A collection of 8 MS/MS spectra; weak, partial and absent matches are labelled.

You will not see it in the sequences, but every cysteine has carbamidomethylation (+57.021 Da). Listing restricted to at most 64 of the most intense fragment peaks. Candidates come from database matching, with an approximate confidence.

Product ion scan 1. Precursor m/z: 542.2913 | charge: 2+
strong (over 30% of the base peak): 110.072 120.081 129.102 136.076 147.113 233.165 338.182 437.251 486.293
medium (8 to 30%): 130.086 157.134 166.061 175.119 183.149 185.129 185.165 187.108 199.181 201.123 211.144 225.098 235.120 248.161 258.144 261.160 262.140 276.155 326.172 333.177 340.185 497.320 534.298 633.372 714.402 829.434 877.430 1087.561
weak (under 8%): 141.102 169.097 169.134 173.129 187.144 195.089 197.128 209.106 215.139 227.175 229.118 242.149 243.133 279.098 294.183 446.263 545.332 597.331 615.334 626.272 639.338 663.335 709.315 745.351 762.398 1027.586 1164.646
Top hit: none found

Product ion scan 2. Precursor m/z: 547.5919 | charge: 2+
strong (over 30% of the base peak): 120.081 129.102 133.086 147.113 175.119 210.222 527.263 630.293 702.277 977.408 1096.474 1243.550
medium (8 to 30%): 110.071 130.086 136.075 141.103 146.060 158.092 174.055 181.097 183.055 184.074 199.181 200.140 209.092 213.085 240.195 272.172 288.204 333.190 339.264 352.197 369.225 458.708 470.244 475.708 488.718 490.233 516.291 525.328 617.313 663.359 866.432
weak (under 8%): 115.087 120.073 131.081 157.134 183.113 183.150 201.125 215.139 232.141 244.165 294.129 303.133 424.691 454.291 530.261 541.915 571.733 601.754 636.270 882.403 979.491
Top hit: none found

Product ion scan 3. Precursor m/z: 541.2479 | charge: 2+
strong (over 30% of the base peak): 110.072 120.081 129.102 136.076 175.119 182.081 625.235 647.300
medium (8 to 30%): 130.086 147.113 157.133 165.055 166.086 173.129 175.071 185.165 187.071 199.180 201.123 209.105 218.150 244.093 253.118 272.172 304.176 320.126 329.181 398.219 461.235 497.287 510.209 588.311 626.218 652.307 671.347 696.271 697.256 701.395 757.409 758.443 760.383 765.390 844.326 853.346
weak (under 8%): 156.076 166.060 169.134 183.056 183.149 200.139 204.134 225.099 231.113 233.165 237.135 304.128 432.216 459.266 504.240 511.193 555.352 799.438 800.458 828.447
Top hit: unknown

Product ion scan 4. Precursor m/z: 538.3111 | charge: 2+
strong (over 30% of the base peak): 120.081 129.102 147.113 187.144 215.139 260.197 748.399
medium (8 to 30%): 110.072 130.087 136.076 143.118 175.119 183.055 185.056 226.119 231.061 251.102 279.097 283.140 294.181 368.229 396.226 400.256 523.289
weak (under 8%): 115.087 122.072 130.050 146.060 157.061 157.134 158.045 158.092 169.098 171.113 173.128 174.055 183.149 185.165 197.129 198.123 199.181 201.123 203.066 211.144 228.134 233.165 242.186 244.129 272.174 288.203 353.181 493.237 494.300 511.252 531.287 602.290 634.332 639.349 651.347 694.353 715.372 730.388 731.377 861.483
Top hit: no confident match

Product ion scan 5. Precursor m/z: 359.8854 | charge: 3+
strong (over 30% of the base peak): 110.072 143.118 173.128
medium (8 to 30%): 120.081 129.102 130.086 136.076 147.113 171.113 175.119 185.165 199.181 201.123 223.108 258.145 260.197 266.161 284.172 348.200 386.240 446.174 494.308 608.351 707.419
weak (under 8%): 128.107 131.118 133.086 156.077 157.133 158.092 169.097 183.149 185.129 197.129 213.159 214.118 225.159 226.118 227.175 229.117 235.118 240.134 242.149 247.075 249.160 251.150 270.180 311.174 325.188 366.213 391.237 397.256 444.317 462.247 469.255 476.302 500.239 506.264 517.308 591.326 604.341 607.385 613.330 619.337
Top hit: SLGLVNPLHK
Conf.: secure
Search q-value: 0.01
Peak annotations: 110.072 [H immonium]; 129.102 [y(1)-H2O]; 130.086 [y(1)-NH3]; 143.118 [LG-CO internal]; 147.113 [y(1)]; 171.113 [LG internal]; 173.128 [a(2)]; 185.165 [LV-CO internal]; 201.123 [b(2)]; 213.159 [LV internal]; 214.118 [VN internal]; 240.134 [b(3)-H2O]; 251.150 [LH internal]; 258.145 [b(3)]; 266.161 [y(2)-H2O]; 270.180 [GLV internal]; 284.172 [y(2)]; 311.174 [VNP internal]; 325.188 [NPL internal]; 348.200 [PLH internal]; 397.256 [y(3)]; 462.247 [NPLH internal]; 494.308 [y(4)]; 591.326 [y(5)-NH3]; 608.351 [y(5)]; 707.419 [y(6)]

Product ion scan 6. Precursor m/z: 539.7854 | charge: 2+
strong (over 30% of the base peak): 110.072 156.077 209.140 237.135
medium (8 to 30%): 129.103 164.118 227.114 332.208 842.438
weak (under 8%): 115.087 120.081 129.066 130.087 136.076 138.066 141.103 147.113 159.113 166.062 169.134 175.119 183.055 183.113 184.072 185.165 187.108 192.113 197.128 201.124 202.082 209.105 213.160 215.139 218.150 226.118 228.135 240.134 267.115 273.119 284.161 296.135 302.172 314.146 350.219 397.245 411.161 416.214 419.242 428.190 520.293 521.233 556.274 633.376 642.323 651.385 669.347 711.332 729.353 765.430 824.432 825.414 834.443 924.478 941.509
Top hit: HVLTHQTDK
Conf.: favoured
Peak annotations: 110.072 [H immonium]; 129.103 [y(1)-H2O]; 130.087 [y(1)-NH3]; 147.113 [y(1)]; 185.165 [VL-CO internal]; 197.128 [LT-H2O internal]; 209.140 [a(2)]; 213.160 [VL internal]; 215.139 [LT internal]; 237.135 [b(2)]; 332.208 [b(3)-H2O]; 350.219 [b(3)]; 729.353 [y(6)]; 824.432 [y(7)-H2O]; 825.414 [y(7)-NH3]; 842.438 [y(7)]; 924.478 [y(8)-NH3]; 941.509 [y(8)]

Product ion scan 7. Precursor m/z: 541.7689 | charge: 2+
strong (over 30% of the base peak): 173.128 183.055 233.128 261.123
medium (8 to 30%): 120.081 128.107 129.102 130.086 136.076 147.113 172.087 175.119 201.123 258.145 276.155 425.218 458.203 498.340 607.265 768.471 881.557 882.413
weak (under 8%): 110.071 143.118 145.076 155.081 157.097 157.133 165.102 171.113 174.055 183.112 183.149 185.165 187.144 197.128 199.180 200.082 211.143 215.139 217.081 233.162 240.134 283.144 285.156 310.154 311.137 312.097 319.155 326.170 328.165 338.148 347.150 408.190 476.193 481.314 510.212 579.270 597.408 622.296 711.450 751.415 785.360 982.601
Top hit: no reliable match

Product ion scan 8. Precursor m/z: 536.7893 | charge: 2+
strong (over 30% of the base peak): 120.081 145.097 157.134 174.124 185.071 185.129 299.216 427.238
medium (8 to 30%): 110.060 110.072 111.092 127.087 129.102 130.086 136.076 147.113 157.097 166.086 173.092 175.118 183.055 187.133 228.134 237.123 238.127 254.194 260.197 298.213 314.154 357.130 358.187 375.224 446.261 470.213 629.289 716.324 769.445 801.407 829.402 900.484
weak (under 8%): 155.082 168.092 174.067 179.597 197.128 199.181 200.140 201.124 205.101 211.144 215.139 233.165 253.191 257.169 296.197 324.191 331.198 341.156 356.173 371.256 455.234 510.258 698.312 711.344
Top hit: unidentified

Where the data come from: Species in the dataset: Spodoptera frugiperda and Trichoplusia ni. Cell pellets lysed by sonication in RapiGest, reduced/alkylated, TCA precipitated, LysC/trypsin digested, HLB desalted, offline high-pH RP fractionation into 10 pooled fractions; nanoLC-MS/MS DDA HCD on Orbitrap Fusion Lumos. Sample details: strain: Sf21; material: cells; extract: tryptic peptides, high pH reversed-phase prefractionated; method: MaxQuant Andromeda peak list, HCD FTMS. The protease here was trypsin. These are deconvoluted peaks, so an ion of higher charge, the precursor included, can appear at its 1+ m/z.